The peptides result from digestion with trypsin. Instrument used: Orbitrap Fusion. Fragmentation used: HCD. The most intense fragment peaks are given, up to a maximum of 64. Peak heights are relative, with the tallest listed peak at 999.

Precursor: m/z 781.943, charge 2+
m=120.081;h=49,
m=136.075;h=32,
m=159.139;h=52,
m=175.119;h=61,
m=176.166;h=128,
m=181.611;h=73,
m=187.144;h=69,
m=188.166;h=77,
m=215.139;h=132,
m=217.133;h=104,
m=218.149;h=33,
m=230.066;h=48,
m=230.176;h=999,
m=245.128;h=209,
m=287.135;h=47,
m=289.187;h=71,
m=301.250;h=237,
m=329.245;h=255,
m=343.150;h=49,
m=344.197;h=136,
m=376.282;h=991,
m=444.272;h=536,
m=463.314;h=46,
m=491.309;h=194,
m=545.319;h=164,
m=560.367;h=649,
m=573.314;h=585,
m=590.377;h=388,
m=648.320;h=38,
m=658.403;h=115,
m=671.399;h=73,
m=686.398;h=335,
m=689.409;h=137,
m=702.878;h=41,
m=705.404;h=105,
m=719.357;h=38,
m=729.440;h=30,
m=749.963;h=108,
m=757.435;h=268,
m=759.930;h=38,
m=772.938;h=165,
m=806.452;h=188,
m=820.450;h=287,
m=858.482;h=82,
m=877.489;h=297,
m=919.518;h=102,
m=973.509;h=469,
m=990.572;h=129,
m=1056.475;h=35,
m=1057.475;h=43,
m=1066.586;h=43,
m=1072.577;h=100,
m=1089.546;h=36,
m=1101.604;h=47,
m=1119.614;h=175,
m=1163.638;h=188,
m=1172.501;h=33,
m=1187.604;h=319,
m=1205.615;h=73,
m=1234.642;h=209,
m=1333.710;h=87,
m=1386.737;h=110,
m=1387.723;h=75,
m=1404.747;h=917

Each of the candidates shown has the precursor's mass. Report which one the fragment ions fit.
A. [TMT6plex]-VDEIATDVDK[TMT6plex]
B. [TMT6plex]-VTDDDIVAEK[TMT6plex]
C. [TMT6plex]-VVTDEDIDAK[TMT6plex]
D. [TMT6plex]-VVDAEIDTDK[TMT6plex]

Option A: [TMT6plex]-VDEIATDVDK[TMT6plex]. Count of matched b and y ions: 18 for A, 5 for B, 4 for C and 7 for D.

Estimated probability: 0.99
Peak identities:
- a1, 301.250
- b1, 329.245
- y1, 376.282
- b2, 444.272
- y2, 491.309
- a3, 545.319
- b3, 573.314
- y3, 590.377
- a4, 658.403
- b4, 686.398
- y4, 705.404
- a5, 729.440
- b5, 757.435
- prec-H2O^2, 772.938
- y5, 806.452
- b6, 858.482
- y6, 877.489
- b7, 973.509
- y7, 990.572
- b8, 1072.577
- y8-H2O, 1101.604
- y8, 1119.614
- b9, 1187.604
- y9, 1234.642